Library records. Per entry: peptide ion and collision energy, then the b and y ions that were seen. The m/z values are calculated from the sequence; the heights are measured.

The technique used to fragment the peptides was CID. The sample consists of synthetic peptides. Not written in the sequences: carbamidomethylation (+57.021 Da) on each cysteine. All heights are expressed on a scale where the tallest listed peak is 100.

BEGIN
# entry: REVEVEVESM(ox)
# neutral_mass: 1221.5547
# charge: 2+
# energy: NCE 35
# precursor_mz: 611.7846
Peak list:
253.085 = 44.2 = y2
286.151 = 1.3 = b2
371.690 = 0.3 = b6^2
382.128 = 34.4 = y3
385.219 = 6.1 = b3
421.224 = 0.8 = b7^2
481.196 = 31.8 = y4
485.746 = 3.7 = b8^2
514.262 = 45.9 = b4
529.262 = 7.7 = b9^2
709.307 = 8.7 = y6
742.373 = 43.2 = b6
838.350 = 4.0 = y7
841.441 = 100.0 = b7
937.418 = 1.5 = y8
970.484 = 77.0 = b8
1057.516 = 30.0 = b9
1066.461 = 0.1 = y9
END

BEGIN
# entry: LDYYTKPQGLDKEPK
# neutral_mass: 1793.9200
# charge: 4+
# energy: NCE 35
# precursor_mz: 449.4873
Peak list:
147.113 = 2.8 = y1
167.773 = 0.1 = y4^3
187.108 = 0.3 = y3^2
206.115 = 0.4 = y5^3
229.118 = 65.1 = b2
244.166 = 73.0 = y2
251.155 = 32.0 = y4^2
305.503 = 0.1 = y8^3
308.669 = 0.8 = y5^2
337.854 = 6.1 = y9^3
365.211 = 1.2 = y6^2
373.208 = 2.5 = y3
392.182 = 17.5 = b3
392.697 = 17.5 = b6^2
393.721 = 7.8 = y7^2
414.235 = 0.4 = y11^3
441.224 = 23.4 = b7^2
457.751 = 0.8 = y8^2
474.914 = 1.1 = b12^3
501.303 = 4.9 = y4
505.253 = 0.8 = b8^2
506.277 = 26.5 = y9^2
522.944 = 3.1 = y13^3
533.764 = 3.2 = b9^2
550.279 = 2.4 = b14^3
555.245 = 50.0 = b4
570.325 = 9.9 = y10^2
590.306 = 0.7 = b10^2
616.330 = 6.4 = y5
620.848 = 56.9 = y11^2
647.819 = 6.3 = b11^2
656.293 = 5.1 = b5
702.380 = 100.0 = y12^2
711.867 = 4.7 = b12^2
729.414 = 0.5 = y6
776.388 = 0.3 = b13^2
783.912 = 0.3 = y13^2
784.388 = 1.2 = b6
786.436 = 1.6 = y7
841.425 = 0.1 = y14^2
881.440 = 0.1 = b7
914.494 = 0.1 = y8
1009.499 = 0.1 = b8
1011.547 = 1.9 = y9
1066.520 = 1.4 = b9
1139.642 = 0.1 = y10
1179.604 = 0.1 = b10
1294.631 = 0.1 = b11
END

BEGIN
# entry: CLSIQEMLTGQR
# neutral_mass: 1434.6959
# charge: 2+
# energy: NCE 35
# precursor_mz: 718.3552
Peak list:
274.122 = 20.7 = b2
303.178 = 11.1 = y2
353.189 = 1.5 = y6^2
360.199 = 68.6 = y3
361.154 = 29.2 = b3
417.711 = 0.4 = y7^2
461.247 = 79.9 = y4
474.238 = 12.2 = b4
481.740 = 3.2 = y8^2
538.282 = 5.0 = y9^2
574.331 = 48.3 = y5
581.798 = 3.7 = y10^2
602.297 = 18.1 = b5
638.340 = 8.0 = y11^2
705.371 = 43.3 = y6
731.339 = 10.0 = b6
834.414 = 68.8 = y7
862.380 = 20.5 = b7
962.472 = 100.0 = y8
975.464 = 35.0 = b8
1075.556 = 43.8 = y9
1076.511 = 49.8 = b9
1133.533 = 5.9 = b10
1162.589 = 96.3 = y10
1261.592 = 16.0 = b11
1275.673 = 0.8 = y11
END

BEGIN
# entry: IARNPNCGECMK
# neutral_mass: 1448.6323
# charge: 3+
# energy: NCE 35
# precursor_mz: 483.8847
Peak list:
139.580 = 0.3 = y2^2
147.113 = 4.5 = y1
171.118 = 1.1 = b3^2
185.128 = 9.5 = b2
228.140 = 4.5 = b4^2
276.666 = 3.2 = b5^2
278.153 = 3.1 = y2
284.117 = 2.9 = y4^2
312.628 = 2.3 = y5^2
333.688 = 38.2 = b6^2
341.230 = 5.0 = b3
392.643 = 19.6 = y6^2
413.703 = 38.0 = b7^2
438.184 = 30.1 = y3
442.214 = 18.8 = b8^2
449.664 = 8.6 = y7^2
455.272 = 43.9 = b4
498.191 = 52.2 = y8^2
506.735 = 7.5 = b9^2
552.325 = 10.4 = b5
555.212 = 6.5 = y9^2
567.227 = 14.3 = y4
586.750 = 4.5 = b10^2
624.248 = 89.3 = y5
633.263 = 87.6 = y10^2
652.271 = 33.3 = b11^2
666.368 = 19.0 = b6
668.781 = 100.0 = y11^2
784.279 = 35.3 = y6
826.399 = 0.9 = b7
883.420 = 0.4 = b8
898.322 = 1.7 = y7
995.374 = 0.6 = y8
1012.463 = 0.4 = b9
END

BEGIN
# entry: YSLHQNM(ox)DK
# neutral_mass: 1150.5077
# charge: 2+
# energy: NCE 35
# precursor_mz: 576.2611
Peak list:
251.103 = 16.9 = b2
251.126 = 16.9 = b4^2
262.113 = 8.2 = y4^2
262.140 = 8.2 = y2
326.142 = 1.2 = y5^2
372.177 = 1.8 = b6^2
394.671 = 82.5 = y6^2
409.175 = 7.3 = y3
445.695 = 1.9 = b7^2
451.213 = 87.3 = y7^2
494.729 = 47.8 = y8^2
501.246 = 56.0 = b4
503.208 = 5.5 = b8^2
523.218 = 34.0 = y4
629.304 = 20.7 = b5
651.277 = 66.8 = y5
743.347 = 7.0 = b6
788.336 = 100.0 = y6
890.383 = 16.3 = b7
901.420 = 16.0 = y7
988.452 = 7.4 = y8
1005.409 = 37.8 = b8
END

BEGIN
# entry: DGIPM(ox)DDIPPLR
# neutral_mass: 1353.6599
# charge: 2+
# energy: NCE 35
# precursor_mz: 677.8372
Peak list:
286.140 = 2.1 = b3
288.203 = 0.1 = y2
383.193 = 0.2 = b4
385.256 = 0.9 = y3
413.227 = 0.1 = y7^2
482.309 = 19.3 = y4
530.228 = 0.3 = b5
535.271 = 100.0 = y9^2
591.813 = 1.4 = y10^2
595.393 = 1.6 = y5
620.324 = 0.3 = y11^2
645.255 = 0.8 = b6
710.420 = 0.5 = y6
760.282 = 0.8 = b7
825.446 = 0.8 = y7
873.366 = 12.4 = b8
970.419 = 0.5 = b9
972.482 = 0.5 = y8
1067.471 = 0.1 = b10
1069.535 = 13.5 = y9
1180.555 = 1.9 = b11
1182.619 = 0.1 = y10
END